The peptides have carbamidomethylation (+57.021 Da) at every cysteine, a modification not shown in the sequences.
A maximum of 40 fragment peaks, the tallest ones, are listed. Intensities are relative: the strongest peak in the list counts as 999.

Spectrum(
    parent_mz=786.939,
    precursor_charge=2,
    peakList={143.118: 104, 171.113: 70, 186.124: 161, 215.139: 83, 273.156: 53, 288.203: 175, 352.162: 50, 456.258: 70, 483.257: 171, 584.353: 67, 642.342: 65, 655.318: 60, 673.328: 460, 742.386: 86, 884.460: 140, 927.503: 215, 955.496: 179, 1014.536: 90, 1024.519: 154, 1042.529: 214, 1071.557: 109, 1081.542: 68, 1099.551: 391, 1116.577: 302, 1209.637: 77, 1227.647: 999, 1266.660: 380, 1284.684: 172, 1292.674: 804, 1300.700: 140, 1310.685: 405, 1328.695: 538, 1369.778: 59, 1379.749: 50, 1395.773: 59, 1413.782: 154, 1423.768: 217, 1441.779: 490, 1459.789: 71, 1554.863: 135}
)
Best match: AVERKEGNASGKTLL
Certainty: firm, 99%
Monoisotopic mass: 1571.8631 Da
Share of listed intensity explained: 63%
Bonds covered: 10 of 14
Neutral mass: 1571.863 Da
Assignments: 143.118 = a2; 171.113 = b2; 186.124 = internal GK; 215.139 = internal TL; 273.156 = internal SGK; 456.258 = b4; 584.353 = b5; 884.460 = b8; 927.503 = a9; 955.496 = b9; 1014.536 = a10; 1024.519 = b10-H2O; 1042.529 = b10; 1071.557 = a11; 1081.542 = b11-H2O; 1099.551 = b11; 1209.637 = b12-H2O; 1227.647 = b12; 1300.700 = a13; 1310.685 = b13-H2O; 1328.695 = b13; 1413.782 = a14; 1423.768 = b14-H2O; 1441.779 = b14

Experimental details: Taxon: Caenorhabditis elegans. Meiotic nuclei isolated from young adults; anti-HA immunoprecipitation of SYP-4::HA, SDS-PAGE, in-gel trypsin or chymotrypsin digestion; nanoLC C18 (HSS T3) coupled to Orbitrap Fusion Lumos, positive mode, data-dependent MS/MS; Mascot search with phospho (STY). Sample conditions: strain: syp-4::ha(ie29); gfp::cosa-1(meIs8); genotype: HA-tagged SYP-4, GFP-tagged COSA-1; material: meiotic nuclei from germline; time: young adult (48 hours after L1); medium: peptone-enriched nematode growth medium with E. coli OP50; treatment: bait: anti-HA antibody (SYP-4::HA); extract: anti-HA immunoprecipitation, in-gel digestion. Digestion was done with chymotrypsin.